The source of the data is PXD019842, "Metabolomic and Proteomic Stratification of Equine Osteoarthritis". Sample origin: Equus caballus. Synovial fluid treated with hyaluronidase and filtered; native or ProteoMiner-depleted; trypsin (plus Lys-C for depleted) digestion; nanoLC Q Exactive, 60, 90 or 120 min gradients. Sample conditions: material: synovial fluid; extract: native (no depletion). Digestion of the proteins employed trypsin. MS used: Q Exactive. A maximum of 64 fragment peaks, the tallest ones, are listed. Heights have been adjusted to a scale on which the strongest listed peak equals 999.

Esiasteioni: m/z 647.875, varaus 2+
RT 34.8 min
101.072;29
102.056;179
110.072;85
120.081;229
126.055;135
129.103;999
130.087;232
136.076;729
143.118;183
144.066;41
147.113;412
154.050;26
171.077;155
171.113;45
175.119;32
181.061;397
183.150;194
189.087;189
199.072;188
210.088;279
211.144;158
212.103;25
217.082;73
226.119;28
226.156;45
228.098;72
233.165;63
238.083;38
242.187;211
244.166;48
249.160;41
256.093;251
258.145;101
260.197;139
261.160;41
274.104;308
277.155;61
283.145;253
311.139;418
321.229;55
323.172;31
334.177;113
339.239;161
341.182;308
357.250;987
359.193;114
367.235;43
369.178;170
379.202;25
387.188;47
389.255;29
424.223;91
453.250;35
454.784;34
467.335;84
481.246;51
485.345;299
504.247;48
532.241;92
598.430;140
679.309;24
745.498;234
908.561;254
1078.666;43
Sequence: ESGLYFIKPLK (high, 99%)
Modifications: none
Chemical formula: C63H99N13O16
Theoretical neutral mass: 1293.7333 Da
Bonds covered: 9 of 10
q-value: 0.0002
Organism: Equus caballus
Measured neutral mass: 1293.735 Da
Residues whose order the peaks leave open: E1-S2
Annotation: 147.113 (y1), 260.197 (y2), 357.250 (y3), 485.345 (y4), 598.430 (y5), 745.498 (y6), 908.561 (y7), 454.784 (y7^2), 1078.666 (y9), 217.082 (b2), 274.104 (b3), 387.188 (b4), 129.103 (y1-18), 130.087 (y1-17), 242.187 (y2-18), 339.239 (y3-18), 467.335 (y4-18), 199.072 (b2-18), 256.093 (b3-18), 369.178 (b4-18), 532.241 (b5-18), 679.309 (b6-18), 102.056 (a1), 189.087 (a2), 359.193 (a4), 143.118 (int GL-28), 171.113 (int GL), 183.150 (int PL-28), 211.144 (int PL), 226.156 (int KP), 233.165 (int FI-28), 249.160 (int LY-28), 258.145 (int SGL), 261.160 (int FI), 277.155 (int LY), 283.145 (int YF-28), 311.139 (int YF), 334.177 (int GLY), 389.255 (int FIK), 424.223 (int LYF), 481.246 (int GLYF), 120.081 (F immonium), 136.076 (Y immonium)